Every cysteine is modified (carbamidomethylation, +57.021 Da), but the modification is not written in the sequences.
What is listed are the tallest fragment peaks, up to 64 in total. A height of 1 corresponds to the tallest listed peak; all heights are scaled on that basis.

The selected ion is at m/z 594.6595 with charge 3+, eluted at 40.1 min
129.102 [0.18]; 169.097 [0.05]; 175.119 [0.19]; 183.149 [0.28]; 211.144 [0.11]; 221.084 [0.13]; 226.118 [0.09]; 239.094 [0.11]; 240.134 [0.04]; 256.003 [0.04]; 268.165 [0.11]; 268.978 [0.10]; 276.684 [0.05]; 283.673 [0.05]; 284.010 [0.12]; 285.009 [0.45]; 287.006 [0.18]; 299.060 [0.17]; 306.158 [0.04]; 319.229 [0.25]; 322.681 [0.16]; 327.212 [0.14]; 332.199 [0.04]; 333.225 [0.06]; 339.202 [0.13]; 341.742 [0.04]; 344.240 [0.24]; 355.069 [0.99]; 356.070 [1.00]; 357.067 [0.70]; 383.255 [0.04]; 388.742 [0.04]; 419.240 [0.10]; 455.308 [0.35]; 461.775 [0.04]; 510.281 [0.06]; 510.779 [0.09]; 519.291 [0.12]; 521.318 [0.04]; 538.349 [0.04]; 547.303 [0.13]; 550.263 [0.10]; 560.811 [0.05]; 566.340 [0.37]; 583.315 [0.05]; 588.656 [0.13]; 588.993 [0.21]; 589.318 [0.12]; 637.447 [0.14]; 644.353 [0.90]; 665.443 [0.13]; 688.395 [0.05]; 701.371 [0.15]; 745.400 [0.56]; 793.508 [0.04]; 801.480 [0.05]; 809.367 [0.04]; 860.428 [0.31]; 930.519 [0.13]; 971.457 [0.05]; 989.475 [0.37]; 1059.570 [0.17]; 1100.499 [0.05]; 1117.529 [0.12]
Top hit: RGLKPLQEDTPQLMR, 99%
Modifications: none; Monoisotopic mass: 1780.9618 Da; From protein: Ras association domain-containing protein 2 (RASSF2, P50749); Location: 128-142; Taxon: Homo sapiens; Neutral mass: 1780.957 Da
Explained peaks: 644.353 (y5), 745.400 (y6), 989.475 (y8), 455.308 (b4), 860.428 (y7), 588.993 (precursor-H2O(3+) 13C), 175.119 (y1), 322.681 (y5(2+)), 327.212 (b3), 637.447 (a6), 547.303 (y4), 588.656 (precursor-H2O(3+)), 665.443 (b6), 339.202 (int(PLQ)), 1117.529 (y9), 519.291 (b9(2+)), 419.240 (y3), 550.263 (y9-H2O(2+)), 510.779 (b9-NH3(2+)), 510.281 (b9-H2O(2+)), 333.225 (b6(2+)), 560.811 (b10-H2O(2+)), 971.457 (y8-H2O), 1100.499 (y9-NH3), 276.684 (b5(2+)), 793.508 (b7), 306.158 (y2), 461.775 (b8(2+)), 388.742 (b7-NH3(2+))

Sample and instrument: The analysed material came from Homo sapiens. Precursors were fragmented using HCD.